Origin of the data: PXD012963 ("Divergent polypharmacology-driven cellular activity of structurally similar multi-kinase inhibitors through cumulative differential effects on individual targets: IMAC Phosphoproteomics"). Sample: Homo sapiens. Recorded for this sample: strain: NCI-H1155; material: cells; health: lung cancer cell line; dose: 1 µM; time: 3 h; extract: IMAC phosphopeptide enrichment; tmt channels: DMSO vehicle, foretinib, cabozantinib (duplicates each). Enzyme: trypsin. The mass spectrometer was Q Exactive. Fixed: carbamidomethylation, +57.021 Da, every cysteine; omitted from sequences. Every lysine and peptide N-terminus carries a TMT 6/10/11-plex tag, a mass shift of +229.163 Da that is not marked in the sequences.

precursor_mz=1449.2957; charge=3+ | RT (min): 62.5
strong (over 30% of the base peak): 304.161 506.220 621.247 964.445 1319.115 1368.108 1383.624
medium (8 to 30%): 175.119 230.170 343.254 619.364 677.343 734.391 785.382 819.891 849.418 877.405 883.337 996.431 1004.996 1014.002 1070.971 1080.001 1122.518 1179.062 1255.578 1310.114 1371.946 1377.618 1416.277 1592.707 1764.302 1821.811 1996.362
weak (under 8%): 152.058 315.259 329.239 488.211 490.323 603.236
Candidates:
1) LFEDDDS[Phospho]NEKLFDEEEDS[Phospho]SEKLFDDSDER isolated at M+1: moderate, 75%
2) LFEDDDS[Phospho]NEKLFDEEEDSS[Phospho]EKLFDDSDER isolated at M+1: very weak, 20%
Positional isomers that this scan does not fully resolve.
From protein: 17S U2 SnRNP complex component HTATSF1 (HTATSF1, O43719)
Protein's organism: Homo sapiens
Fragment annotation for the first candidate: {"175.119": "y1+", "230.170": "whole tag", "304.161": "y2+", "315.259": "a1+", "343.254": "b1+", "488.211": "y4-H2O+", "490.323": "b2+", "506.220": "y4+", "603.236": "y5-H2O+", "619.364": "b3+", "621.247": "y5+", "677.343": "y9++", "734.391": "b4+", "785.382": "y11++", "819.891": "y12-H3PO4++", "849.418": "b5+", "877.405": "y13-H3PO4++", "883.337": "y7+", "964.445": "b6+", "996.431": "y8+", "1004.996": "b13-H3PO4++", "1070.971": "y16-H3PO4++"}